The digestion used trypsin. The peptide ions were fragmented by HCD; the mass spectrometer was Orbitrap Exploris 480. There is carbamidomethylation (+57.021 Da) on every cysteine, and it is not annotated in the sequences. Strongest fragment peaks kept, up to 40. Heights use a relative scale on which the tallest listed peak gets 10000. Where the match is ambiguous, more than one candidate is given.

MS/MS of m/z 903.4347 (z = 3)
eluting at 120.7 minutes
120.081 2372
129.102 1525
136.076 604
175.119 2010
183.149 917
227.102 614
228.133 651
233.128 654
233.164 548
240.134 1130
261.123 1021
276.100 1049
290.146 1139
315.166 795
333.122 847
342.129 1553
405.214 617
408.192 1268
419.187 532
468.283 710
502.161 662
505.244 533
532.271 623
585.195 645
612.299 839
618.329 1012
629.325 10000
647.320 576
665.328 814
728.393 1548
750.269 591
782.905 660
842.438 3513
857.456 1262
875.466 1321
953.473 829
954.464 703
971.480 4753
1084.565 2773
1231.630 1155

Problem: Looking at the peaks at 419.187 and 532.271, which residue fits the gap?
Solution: Peak-to-peak difference 113.084; matches leucine or isoleucine (L/I), residue mass 113.084.

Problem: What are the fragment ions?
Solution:
* 175.119 = y1 +R
* 290.146 = y2 +D
* 419.187 = y3 +E
* 532.271 = y4 +L
* 629.325 = y5 +P
* 315.166 = y5^2
* 728.393 = y6 +V
* 842.438 = y7 +N
* 971.480 = y8 +Q(deam)
* 1084.565 = y9 +I
* 1231.630 = y10 +F
* 665.328 = b5
* 875.466 = b7 +PI
* 612.299 = y5-NH3
* 953.473 = y8-H2O
* 240.134 = b2-H2O
* 647.320 = b5-H2O
* 857.456 = b7-H2O
* 227.102 = internal-PE
* 233.128 = internal-PY-CO
* 261.123 = internal-PY
* 342.129 = internal-PED
* 408.192 = internal-PYF
* 502.161 = internal-PEDC
* 505.244 = internal-PYFP
* 618.329 = internal-PYFPI
* 120.081 = immonium F
* 136.076 = immonium Y

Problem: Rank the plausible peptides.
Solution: EKPYFPIPEDCTFIQ(deam)NVPLEDR - 0.98